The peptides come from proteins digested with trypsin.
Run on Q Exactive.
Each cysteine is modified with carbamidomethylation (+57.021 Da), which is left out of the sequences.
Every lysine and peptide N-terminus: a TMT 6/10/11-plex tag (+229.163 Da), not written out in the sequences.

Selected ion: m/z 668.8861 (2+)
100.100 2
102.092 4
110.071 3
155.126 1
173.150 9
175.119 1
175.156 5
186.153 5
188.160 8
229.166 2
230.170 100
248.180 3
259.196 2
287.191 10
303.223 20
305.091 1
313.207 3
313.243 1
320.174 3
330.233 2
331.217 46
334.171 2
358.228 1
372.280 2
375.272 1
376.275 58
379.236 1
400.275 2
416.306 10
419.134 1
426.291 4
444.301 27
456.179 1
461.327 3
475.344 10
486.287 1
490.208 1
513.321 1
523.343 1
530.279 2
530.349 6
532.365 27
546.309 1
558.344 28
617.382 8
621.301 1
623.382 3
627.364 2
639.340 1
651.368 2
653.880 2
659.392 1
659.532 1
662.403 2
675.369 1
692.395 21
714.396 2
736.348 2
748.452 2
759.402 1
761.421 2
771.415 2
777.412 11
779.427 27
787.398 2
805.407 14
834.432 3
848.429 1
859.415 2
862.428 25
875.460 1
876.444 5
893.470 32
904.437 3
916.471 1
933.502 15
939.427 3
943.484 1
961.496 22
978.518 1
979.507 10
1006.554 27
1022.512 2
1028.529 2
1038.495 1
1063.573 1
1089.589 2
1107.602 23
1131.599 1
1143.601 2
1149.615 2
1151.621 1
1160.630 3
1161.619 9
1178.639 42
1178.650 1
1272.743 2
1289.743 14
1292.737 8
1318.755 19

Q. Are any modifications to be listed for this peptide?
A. No modification to report.

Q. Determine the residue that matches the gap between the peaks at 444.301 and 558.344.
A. The match is asparagine (N): gap 114.043, residue mass 114.043.

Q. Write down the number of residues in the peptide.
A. 8 amino acid residues.

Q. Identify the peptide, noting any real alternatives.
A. TLNSCGVK
Confidence: 0.99

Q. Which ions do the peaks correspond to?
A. 230.170 intact tag | 376.275 y1 | 331.217 b1 | 893.470 y6 | 558.344 b3 | 444.301 b2 | 1006.554 y7 | 779.427 y5 | 532.365 y3 | 862.428 b6 | 961.496 b7 | 692.395 y4 | 303.223 a1 | 933.502 a7 | 805.407 b5 | 777.412 a5 | 416.306 a2 | 475.344 y2 | 530.349 a3 | 876.444 y6-17 | 426.291 b2-18 | 834.432 a6 | 787.398 b5-18 | 761.421 y5-18 | 627.364 b4-18 | 419.134 internal NSCG | 675.369 y4-17 | 875.460 y6-18 | 943.484 b7-18 | 305.091 internal SCG